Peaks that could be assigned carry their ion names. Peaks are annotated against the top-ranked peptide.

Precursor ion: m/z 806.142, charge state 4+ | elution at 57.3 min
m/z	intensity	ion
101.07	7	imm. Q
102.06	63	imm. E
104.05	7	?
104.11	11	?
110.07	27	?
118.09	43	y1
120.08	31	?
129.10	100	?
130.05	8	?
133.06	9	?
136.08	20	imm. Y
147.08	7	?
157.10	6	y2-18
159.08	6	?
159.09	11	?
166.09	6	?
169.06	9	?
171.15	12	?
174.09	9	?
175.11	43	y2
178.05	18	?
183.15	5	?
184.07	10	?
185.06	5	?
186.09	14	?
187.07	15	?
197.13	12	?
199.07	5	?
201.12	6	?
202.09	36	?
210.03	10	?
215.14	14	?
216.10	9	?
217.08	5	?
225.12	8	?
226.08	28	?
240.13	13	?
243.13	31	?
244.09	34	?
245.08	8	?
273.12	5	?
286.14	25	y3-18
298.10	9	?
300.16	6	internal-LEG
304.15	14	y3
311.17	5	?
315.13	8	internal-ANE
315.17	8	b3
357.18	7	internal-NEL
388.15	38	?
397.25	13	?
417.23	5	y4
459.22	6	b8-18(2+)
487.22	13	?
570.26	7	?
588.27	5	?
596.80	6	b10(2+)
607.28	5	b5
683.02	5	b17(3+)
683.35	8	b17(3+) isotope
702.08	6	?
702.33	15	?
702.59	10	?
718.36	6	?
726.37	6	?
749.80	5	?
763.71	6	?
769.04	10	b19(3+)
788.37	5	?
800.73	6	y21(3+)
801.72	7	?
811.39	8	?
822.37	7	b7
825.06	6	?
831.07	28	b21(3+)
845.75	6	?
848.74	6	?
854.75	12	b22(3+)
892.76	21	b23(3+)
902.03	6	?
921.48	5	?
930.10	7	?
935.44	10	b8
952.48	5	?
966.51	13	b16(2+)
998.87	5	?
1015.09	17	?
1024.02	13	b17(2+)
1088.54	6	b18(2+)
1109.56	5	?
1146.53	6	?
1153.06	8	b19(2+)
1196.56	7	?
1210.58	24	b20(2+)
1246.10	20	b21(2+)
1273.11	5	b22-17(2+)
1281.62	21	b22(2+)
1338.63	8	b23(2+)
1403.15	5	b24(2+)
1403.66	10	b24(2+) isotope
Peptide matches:
- KADYESQIKELEDRLLDEEDAANELEGV | high, 99%
Modified residues: none; Monoisotopic mass: 3220.5259 Da; Matched intensity: 40%; Bond coverage: 17 of 27; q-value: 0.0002; Observed mass: 3220.539 Da

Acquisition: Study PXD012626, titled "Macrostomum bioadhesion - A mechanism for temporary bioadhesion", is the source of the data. The material is from Macrostomum lignano. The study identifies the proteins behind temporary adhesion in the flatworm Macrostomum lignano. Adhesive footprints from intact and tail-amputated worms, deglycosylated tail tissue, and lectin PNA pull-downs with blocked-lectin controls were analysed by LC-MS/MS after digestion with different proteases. Conditions of this sample: strain: DV1; material: tail tissue; extract: deglycosylated. Cleaved with Lys-N. The mass spectrometer used was Q Exactive, with HCD as the fragmentation method.